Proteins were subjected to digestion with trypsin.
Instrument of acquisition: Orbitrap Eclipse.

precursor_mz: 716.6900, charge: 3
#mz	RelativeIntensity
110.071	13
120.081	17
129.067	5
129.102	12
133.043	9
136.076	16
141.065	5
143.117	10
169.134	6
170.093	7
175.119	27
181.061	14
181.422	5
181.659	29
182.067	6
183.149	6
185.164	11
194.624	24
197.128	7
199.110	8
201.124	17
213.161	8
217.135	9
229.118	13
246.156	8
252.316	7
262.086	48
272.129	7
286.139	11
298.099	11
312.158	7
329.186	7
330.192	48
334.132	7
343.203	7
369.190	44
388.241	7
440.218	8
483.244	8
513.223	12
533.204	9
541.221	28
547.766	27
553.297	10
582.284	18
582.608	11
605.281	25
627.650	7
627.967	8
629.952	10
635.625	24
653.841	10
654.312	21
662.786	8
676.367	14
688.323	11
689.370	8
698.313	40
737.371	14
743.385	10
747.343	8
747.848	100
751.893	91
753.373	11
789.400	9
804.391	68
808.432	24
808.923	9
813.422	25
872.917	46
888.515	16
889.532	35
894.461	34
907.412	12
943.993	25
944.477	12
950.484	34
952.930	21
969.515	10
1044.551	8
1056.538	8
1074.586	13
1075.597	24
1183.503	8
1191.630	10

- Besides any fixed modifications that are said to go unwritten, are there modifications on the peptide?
  Yes, specifically oxidation on M2.

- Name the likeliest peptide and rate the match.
  1. NM[+15.9949]VGDIPVDQIHHSETLAR (confidence 99%)

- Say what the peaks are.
  175.119 (y1), 246.156 (y2), 676.367 (y6), 813.422 (y7), 950.484 (y8), 1191.630 (y10), 653.841 (y11++), 751.893 (y13++), 808.432 (y14++), 894.461 (y16++), 943.993 (y17++), 262.086 (b2), 533.204 (b5), 743.385 (y13-NH3++), 286.139 (int GDI), 312.158 (int PVD), 440.218 (int PVDQ), 553.297 (int PVDQI), 110.071 (Imm-H)

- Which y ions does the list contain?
  y1, y2, y6, y7, y8, y10, y11, y13, y14, y16 and y17.

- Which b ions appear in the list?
  b2 and b5.